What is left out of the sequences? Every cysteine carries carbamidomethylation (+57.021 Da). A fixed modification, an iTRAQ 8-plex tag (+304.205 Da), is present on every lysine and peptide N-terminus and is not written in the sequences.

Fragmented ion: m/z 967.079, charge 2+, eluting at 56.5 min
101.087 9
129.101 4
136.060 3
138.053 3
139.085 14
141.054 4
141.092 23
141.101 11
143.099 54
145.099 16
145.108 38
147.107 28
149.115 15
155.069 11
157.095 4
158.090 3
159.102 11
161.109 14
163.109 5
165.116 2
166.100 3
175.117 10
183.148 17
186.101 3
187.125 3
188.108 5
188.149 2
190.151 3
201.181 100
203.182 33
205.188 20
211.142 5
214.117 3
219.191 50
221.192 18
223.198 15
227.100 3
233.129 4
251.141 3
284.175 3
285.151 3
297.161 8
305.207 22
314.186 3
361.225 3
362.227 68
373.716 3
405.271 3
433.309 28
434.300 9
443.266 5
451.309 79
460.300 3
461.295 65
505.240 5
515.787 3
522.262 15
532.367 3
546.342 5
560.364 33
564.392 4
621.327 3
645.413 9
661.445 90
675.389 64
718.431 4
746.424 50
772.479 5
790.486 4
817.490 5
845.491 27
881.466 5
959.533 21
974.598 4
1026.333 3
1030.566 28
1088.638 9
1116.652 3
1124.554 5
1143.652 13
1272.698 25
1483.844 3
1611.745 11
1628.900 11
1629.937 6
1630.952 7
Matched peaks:
| m/z | ion |
|---|---|
| 451.31 | y1 +K |
| 564.39 | y2 +I |
| 661.45 | y3 +P |
| 790.49 | y4 +E |
| 974.60 | y6 +AL |
| 1088.64 | y7 +N |
| 362.23 | b1 +G |
| 461.30 | b2 +V |
| 560.36 | b3 +V |
| 675.39 | b4 +D |
| 746.42 | b5 +A |
| 845.49 | b6 +V |
| 959.53 | b7 +N |
| 1030.57 | b8 +A |
| 1143.65 | b9 +L |
| 1272.70 | b10 +E |
| 772.48 | y4-H2O |
| 532.37 | a3 |
| 718.43 | a5 |
| 183.15 | internal PI-CO |
| 211.14 | internal PI |
| 214.12 | internal VN |
| 227.10 | internal EP |
| 285.15 | internal AVN |
| 305.21 | intact tag |
Leading candidate: GVVDAVNALEPIK
Assignment confidence: 99%
Modified residues: only the fixed ones; Calculated monoisotopic mass: 1932.1505 Da; Backbone bonds with an ion: 12 of 12; Source protein: Glutathione S-transferase S1 (GstS1, P41043); Taxon: Drosophila melanogaster

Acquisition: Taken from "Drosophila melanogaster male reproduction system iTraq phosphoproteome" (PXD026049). organism=Drosophila melanogaster. Male reproductive systems (testis, accessory gland, ejaculatory duct and bulb) dissected; proteins extracted, digested, iTRAQ-labelled, phosphopeptides enriched with TiO2; LC-MS/MS on Q Exactive HF. Recorded for this sample: material: male reproductive system (testis, accessory gland, ejaculatory duct, ejaculatory bulb); extract: TiO2 phosphopeptide enrichment; mixed conditions: Wolbachia wMel-infected and uninfected males, 3 replicates each. Digestion enzyme: trypsin. Instrument used: Q Exactive HF. Fragmentation used: HCD.